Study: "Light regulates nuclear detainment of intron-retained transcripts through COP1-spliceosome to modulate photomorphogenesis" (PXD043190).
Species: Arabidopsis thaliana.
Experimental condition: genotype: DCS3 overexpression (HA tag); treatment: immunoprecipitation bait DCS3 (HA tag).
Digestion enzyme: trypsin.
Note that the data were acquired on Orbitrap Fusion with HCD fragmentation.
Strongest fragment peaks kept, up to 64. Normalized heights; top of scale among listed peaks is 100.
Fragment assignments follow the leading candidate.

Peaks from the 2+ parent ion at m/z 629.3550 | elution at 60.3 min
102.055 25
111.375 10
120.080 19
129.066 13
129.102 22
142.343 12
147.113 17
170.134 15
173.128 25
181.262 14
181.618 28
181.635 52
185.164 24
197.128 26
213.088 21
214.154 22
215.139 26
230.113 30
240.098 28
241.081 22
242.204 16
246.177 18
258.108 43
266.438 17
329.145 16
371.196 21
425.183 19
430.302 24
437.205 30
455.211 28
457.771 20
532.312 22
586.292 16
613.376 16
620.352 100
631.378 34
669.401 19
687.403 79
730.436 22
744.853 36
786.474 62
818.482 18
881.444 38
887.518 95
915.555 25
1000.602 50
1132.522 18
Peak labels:
620.352 p-H2O²⁺
887.518 y8
687.403 y6
786.474 y7
1000.602 y9
258.108 b2
881.444 b8-H2O
230.113 a2
455.211 b4-NH3
240.098 b2-H2O
197.128 int IT-H2O
215.139 int IT
102.055 E immonium
430.302 y4
241.081 b2-NH3
129.102 y1-H2O
371.196 b3
147.113 y1
329.145 int QEA
Proposed peptide: QEITVQEALVK, 99%
Formula: C55H96N14O19; Theoretical neutral mass: 1256.6976 Da; Error: -1.7 ppm; Matched intensity: 56%; Bond coverage: 6 of 10